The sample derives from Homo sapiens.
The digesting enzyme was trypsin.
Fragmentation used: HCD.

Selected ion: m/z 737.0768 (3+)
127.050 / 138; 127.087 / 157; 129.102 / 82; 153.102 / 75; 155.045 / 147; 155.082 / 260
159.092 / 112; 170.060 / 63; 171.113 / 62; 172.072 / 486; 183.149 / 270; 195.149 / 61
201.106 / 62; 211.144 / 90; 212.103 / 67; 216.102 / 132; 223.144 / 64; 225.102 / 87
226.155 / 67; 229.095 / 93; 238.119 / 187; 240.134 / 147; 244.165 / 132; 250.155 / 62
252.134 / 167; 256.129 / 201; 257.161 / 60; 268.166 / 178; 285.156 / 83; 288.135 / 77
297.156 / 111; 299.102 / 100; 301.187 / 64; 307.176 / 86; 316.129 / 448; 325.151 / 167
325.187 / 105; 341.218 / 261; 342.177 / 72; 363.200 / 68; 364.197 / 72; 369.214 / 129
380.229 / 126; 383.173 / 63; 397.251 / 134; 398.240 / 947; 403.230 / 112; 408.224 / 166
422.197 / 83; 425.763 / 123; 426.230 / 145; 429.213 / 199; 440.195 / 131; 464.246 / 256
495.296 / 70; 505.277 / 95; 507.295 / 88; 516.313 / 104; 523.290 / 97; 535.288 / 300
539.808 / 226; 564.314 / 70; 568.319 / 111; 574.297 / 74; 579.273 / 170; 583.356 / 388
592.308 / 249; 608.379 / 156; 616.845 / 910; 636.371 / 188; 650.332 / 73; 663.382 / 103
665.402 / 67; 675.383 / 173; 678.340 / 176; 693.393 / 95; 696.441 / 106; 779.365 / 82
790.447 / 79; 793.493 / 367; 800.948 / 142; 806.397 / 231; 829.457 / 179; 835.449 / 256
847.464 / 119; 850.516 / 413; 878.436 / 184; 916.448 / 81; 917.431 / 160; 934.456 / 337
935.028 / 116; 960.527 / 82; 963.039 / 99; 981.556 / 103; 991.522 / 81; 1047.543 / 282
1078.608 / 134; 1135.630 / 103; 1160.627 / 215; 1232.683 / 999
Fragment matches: 127.087 internal GP-CO; 129.102 y1-H2O; 155.045 b2-NH3; 155.082 internal GP; 171.113 internal IG; 172.072 b2; 183.149 internal PL-CO; 211.144 internal PL; 226.155 y2-H2O; 238.119 internal GPT-H2O; 244.165 y2; 252.134 internal PGP; 256.129 internal GPT; 257.161 a3; 268.166 internal IGP; 285.156 b3; 301.187 y3; 325.151 b4-NH3; 325.187 internal GPLG; 342.177 b4; 369.214 internal LGPT; 380.229 y4-H2O; 383.173 internal PGPM; 397.251 y8^2+; 398.240 y4; 425.763 y9^2+; 440.195 internal PGPMG; 523.290 internal PLGPTG; 535.288 b6-NH3; 539.808 y11^2+; 568.319 y12^2+; 583.356 y6; 592.308 b7-NH3; 616.845 y13^2+; 696.441 y7; 793.493 y8; 800.948 y17^2+; 829.457 y18^2+; 850.516 y9; 963.039 y21^2+; 981.556 y10; 1078.608 y11; 1135.630 y12; 1232.683 y13
Candidate: GNIGPLGPTGLPGPMGPIGKPGPK
Match confidence: 99%
Alternatives: none
Error: -0.1 ppm | Explained intensity: 57% | Bond coverage: 16 of 23 | Observed mass: 2208.209 Da | Order taken from the database: G1-N2, P5-L6, P8-L11, G19-K20, P23-K24